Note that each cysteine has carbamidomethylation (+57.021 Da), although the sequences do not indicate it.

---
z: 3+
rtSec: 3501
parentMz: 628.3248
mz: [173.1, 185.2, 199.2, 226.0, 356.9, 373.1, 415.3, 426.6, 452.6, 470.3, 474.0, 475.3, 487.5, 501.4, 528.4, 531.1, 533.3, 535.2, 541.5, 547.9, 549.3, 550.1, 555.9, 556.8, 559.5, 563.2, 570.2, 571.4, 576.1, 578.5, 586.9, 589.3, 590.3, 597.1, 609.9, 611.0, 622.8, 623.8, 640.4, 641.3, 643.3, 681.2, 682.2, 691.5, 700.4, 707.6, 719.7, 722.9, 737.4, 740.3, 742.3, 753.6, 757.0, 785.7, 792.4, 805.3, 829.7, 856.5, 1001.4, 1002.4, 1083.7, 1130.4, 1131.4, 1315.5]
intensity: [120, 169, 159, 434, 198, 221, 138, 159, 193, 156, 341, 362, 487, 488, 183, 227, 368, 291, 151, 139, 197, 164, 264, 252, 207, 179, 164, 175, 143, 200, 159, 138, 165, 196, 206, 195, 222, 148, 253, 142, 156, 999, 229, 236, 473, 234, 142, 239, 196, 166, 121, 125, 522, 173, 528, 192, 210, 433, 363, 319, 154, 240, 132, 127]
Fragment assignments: 226.0 b2+, 356.9 b3+, 373.1 y3-H2O+, 415.3 y11+++, 452.6 y8++, 470.3 b4+, 501.4 y9++, 563.2 y5+, 597.1 b11++, 640.4 b6+, 691.5 y6+, 707.6 y13++, 753.6 b7+, 805.3 y7+, 829.7 y15++, 1001.4 y9+, 1130.4 y10+, 1131.4 y10+ iso1
Candidate sequences:
1. PQMLVAIEPVNKGDEDK [very strong]
Elemental formula: C81H135N21O28S
Theoretical neutral mass: 1881.9506 Da
Share of listed intensity explained: 27%
Backbone bonds with an ion: 10 of 16
Order taken from the database: P1-Q2, V5-A6, G13-K17

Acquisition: This sample is of Filifactor alocis origin. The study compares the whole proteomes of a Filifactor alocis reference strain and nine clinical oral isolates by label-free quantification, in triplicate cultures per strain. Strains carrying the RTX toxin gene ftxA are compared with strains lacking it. Sample details: material: cells; medium: fastidious anaerobe agar; time: 3 days; extract: tryptic digest (PreOmics iST). The enzyme used for digestion was trypsin. The instrument was Orbitrap Fusion, and the fragmentation method was HCD. Fragment m/z values are accurate only to about 0.5.